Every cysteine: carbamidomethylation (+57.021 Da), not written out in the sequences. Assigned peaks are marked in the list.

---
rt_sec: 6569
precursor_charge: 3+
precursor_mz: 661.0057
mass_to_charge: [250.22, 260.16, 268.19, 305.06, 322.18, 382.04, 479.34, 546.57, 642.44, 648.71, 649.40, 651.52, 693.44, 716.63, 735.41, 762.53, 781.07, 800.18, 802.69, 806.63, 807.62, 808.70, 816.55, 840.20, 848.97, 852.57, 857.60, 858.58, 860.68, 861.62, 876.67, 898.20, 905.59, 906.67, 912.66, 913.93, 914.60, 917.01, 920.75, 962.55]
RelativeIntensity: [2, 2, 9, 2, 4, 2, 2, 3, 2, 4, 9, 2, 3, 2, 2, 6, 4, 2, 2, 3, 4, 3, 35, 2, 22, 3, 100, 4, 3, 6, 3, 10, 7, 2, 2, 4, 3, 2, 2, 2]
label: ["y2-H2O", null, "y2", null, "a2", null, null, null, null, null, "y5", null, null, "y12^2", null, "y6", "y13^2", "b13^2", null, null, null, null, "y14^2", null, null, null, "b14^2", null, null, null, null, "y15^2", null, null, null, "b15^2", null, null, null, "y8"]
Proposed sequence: WYAEK(+8)DFASLLHEDLK(+8) 99%
Modifications: a heavy SILAC label on K5 and a heavy SILAC label on K16; Calculated mass: 1979.9964 Da; Precursor error: -0.6 ppm; Share of listed intensity explained: 67%; Cleavages seen: 10 of 15; Measured neutral mass: 1979.995 Da; Stretches of unproven order: K5-A8, S9-L10, H12-E13

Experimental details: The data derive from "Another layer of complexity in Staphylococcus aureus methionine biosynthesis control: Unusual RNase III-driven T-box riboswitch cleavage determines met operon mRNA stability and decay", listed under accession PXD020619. Source organism: Staphylococcus aureus subsp. aureus str. Newman. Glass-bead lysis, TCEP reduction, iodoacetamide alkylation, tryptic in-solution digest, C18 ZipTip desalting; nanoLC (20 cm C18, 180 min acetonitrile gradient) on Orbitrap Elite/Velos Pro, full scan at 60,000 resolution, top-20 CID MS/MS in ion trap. Protease for the digest: trypsin. Fragmentation = CID. The fragment scans are low resolution (about ±0.5 m/z).